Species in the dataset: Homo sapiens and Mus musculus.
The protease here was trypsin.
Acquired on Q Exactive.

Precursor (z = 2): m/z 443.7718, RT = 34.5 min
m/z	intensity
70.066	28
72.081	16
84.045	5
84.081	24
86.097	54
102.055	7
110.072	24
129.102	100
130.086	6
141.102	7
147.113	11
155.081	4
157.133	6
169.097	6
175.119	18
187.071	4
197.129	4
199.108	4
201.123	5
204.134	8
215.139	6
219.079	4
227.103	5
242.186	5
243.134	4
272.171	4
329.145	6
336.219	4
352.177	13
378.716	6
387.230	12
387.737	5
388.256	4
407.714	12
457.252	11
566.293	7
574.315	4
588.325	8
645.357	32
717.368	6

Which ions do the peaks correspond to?
y(1)-H2O 129.102, imm(L/I) 86.097, y(7) 645.357, imm(K-NH3) 84.081, y(8)++ 387.230, y(1) 147.113, y(2) 204.134, y(8)-NH3++ 378.716, y(1)-NH3 130.086, int(AADA) 329.145, b(2) 242.186, y(4) 388.256, y(6) 574.315

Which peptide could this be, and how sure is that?
LKAADALGK (firm, 99%)

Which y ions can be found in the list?
y1, y2, y4, y6, y7 and y8.

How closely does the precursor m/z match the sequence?
Compared with the calculated m/z (443.7715), the error amounts to +0.8 ppm.

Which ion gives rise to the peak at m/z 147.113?
m/z 147.113 = y(1); the last residue (K), charge 1+.

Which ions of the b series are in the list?
b2.